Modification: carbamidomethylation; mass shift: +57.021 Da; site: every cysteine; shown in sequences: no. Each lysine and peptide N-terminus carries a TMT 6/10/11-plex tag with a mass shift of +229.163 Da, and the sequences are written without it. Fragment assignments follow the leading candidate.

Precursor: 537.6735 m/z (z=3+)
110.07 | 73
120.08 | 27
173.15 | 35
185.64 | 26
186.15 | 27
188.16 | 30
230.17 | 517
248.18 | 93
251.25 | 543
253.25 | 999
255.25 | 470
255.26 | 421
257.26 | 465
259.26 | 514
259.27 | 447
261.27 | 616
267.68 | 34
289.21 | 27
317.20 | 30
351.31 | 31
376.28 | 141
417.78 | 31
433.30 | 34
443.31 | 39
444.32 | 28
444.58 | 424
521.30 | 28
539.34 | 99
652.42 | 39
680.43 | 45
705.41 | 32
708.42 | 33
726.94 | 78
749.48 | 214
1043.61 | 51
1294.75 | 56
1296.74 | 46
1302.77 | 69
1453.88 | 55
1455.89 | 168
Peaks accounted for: 376.28 y1, 539.34 y2, 652.42 y3, 749.48 y4, 317.20 b1, 289.21 a1, 230.17 cleaved tag
Candidates, best first:
1. STSKPLYK | very likely
Mods: only the fixed ones | Calculated mass: 1610.0012 Da | Mass error: -1.6 ppm | Explained intensity: 15% | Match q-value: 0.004 | Neutral mass: 1609.999 Da | Order not shown by the fragments: T2-K4

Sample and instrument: The sample comes from Mytilus galloprovincialis. The study tests how two cryoprotectants, dimethyl sulfoxide and ethylene glycol, affect Mediterranean mussel oocytes, either alone with flash freezing or followed by monitored slow freezing, against seawater controls. Oocytes from four females were split into five treatments. The 20 samples were TMT-labelled and pooled, so each run holds a mix of conditions. Digestion protease: trypsin. Instrument = LTQ Orbitrap Elite.